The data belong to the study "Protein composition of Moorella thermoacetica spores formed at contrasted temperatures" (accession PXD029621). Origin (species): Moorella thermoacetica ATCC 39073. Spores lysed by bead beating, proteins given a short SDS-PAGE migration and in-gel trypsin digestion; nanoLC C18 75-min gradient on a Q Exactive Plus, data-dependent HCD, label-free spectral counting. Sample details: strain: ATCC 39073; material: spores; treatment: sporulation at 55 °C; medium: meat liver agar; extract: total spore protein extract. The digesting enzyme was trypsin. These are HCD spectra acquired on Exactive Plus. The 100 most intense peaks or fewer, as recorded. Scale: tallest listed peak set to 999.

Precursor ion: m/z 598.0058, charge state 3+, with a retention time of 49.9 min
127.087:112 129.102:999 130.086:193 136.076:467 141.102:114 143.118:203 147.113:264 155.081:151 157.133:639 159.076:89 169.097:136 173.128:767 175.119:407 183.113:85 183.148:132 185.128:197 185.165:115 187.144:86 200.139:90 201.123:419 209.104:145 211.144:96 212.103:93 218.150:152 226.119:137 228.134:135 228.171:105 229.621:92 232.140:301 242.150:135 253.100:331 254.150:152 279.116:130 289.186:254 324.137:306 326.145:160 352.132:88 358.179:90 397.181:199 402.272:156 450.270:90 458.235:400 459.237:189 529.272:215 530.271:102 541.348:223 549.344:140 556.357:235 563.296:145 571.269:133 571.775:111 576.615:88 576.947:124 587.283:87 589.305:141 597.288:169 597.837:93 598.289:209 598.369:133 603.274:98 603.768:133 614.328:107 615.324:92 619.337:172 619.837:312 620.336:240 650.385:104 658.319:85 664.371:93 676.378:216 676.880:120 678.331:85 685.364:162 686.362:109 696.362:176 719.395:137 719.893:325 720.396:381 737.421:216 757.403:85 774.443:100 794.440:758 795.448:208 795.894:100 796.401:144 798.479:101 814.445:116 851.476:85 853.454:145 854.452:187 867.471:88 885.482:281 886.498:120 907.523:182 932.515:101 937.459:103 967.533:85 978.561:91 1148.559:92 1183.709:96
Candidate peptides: {"VKAPIM(ox)TGALGSTFIAAK": "near certain, 99%"}
Modifications: oxidation on M6 | Formula: C81H138N20O23S | Theoretical neutral mass: 1790.9964 Da | Matched intensity: 32% | Cleavages seen: 11 of 17 | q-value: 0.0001 | Neutral mass: 1790.996 Da | Stretches of unproven order: V1-K2, A3-G8
Peaks accounted for: y1-H2O 129.10 | y1-NH3 130.09 | b3-H2O^2 141.10 | y1 147.11 | y2-H2O 200.14 | y2-NH3 201.12 | b2-NH3 211.14 | y2 218.15 | b2 228.17 | int(GAL) 242.15 | y3 289.19 | int(PIM(ox)) 358.18 | y4 402.27 | y5 549.34 | b12-NH3^2 563.30 | int(PIM(ox)TGA) 587.28 | y6 650.39 | y7-NH3 720.40 | y7 737.42 | y8 794.44 | y8 M+1 795.45 | b8 814.45 | b9-H2O 867.47 | b9 885.48 | y9 907.52 | y10 978.56